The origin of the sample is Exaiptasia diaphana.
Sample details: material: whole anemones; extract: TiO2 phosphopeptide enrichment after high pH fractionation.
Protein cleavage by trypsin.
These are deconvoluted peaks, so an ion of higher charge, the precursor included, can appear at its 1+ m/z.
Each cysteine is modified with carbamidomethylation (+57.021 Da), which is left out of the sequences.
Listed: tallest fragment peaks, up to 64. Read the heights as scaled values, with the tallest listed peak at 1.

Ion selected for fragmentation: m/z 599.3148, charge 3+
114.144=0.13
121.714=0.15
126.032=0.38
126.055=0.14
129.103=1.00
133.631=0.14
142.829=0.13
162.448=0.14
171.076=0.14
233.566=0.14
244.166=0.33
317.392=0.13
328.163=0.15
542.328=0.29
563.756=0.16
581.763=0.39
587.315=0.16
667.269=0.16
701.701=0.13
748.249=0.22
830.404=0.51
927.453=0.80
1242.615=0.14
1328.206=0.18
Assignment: KVSVQAQQPDQSQQPK (confidence 90%)
Formula: C75H126N24O27 | Calculated monoisotopic mass: 1794.9224 Da | Precursor mass error: +0.1 ppm | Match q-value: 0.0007 | Observed mass: 1794.923 Da
Explained peaks: 244.166 y2 +PK; 587.315 y5 +SQQ; 830.404 y7 +DQ; 927.453 y8 +P; 542.328 b5; 129.103 y1-18; 328.163 int(QAQ)